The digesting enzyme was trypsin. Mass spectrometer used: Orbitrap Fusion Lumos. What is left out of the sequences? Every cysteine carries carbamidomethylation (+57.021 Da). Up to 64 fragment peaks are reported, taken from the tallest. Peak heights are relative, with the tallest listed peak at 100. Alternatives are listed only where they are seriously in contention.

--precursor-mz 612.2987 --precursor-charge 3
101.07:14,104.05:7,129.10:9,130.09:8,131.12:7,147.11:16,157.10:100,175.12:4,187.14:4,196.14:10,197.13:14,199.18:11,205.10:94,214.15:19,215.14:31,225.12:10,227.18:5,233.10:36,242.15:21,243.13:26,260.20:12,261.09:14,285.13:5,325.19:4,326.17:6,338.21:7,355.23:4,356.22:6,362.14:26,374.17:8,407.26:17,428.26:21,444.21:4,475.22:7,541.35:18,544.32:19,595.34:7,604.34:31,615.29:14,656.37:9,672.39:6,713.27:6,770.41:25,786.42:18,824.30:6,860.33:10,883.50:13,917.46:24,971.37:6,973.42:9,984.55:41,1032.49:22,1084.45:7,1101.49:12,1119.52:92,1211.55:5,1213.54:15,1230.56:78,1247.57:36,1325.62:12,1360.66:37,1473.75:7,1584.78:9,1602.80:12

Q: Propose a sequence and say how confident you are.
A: TMELLQSDMNQHFLK, 99%

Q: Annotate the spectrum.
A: {"205.10": "a2", "1119.52": "y9", "1230.56": "y10-NH3", "1360.66": "y11", "233.10": "b2", "1247.57": "y10", "215.14": "internal-EL-CO", "243.13": "internal-EL", "362.14": "b3", "917.46": "y7", "1032.49": "y8", "242.15": "internal-LQ", "544.32": "y4", "214.15": "internal-LQ-CO", "786.42": "y6", "407.26": "y3", "147.11": "y1", "101.07": "imm Q", "615.29": "y10-H2O^2+", "261.09": "internal-ME", "1602.80": "y13", "260.20": "y2", "199.18": "internal-LL-CO", "225.12": "internal-EL-H2O", "1584.78": "y13-H2O", "129.10": "y1-H2O", "130.09": "y1-NH3", "374.17": "internal-MEL", "1473.75": "y12", "338.21": "internal-ELL-H2O", "104.05": "imm M", "475.22": "b4", "672.39": "y5", "356.22": "internal-ELL", "227.18": "internal-LL", "285.13": "internal-HF", "444.21": "internal-LQSD", "355.23": "internal-LLQ"}

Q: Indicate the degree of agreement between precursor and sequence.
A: Against the calculated m/z of 612.2991, the error is -0.6 ppm.

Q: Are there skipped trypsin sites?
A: No site was missed.

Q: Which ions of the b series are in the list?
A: b2, b3 and b4.

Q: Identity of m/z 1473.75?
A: The peak at m/z 1473.75 belongs to y12, i.e. the last 12 residues (LLQSDMNQHFLK), charge 1+.